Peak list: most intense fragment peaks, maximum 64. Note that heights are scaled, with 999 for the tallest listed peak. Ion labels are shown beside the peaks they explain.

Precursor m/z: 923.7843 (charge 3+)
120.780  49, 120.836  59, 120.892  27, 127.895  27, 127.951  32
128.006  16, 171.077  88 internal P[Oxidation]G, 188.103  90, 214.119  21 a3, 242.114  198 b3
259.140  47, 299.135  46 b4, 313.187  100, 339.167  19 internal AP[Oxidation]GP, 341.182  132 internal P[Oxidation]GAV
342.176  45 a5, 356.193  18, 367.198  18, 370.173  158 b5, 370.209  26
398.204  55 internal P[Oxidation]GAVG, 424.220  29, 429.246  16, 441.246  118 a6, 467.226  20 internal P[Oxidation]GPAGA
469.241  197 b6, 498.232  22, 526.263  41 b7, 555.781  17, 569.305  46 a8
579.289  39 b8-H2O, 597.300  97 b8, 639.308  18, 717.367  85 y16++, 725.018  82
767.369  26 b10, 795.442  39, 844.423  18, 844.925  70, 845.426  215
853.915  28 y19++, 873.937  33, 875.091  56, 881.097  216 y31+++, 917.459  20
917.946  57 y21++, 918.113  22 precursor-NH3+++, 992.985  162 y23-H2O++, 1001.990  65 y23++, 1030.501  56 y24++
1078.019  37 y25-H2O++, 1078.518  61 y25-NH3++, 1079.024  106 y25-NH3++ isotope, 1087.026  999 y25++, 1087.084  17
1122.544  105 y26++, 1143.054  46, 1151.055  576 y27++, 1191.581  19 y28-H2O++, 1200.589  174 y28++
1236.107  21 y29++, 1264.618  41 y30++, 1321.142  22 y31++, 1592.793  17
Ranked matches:
1. GAP[Oxidation]GAVGAP[Oxidation]GPAGATGDRGEAGPAGP[Oxidation]AGPAGPR [0.10]
2. GAP[Oxidation]GAVGAP[Oxidation]GPAGATGDRGEAGPAGPAGP[Oxidation]AGPR [0.10]
3. GAP[Oxidation]GAVGAP[Oxidation]GPAGATGDRGEAGPAGPAGPAGP[Oxidation]R [0.10]
4. GAP[Oxidation]GAVGAP[Oxidation]GPAGATGDRGEAGP[Oxidation]AGPAGPAGPR [0.10]
5. another sequence or form [0.60]
Measured neutral mass: 2768.331 Da

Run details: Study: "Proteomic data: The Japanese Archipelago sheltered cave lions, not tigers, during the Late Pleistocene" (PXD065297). Sample details: organism: Panthera tigris; material: bone; setting: modern museum specimen; extract: ammonium bicarbonate extraction, trypsin digestion. Peptides were generated by digestion with trypsin. Instrument and fragmentation method: Orbitrap Exploris 480, HCD.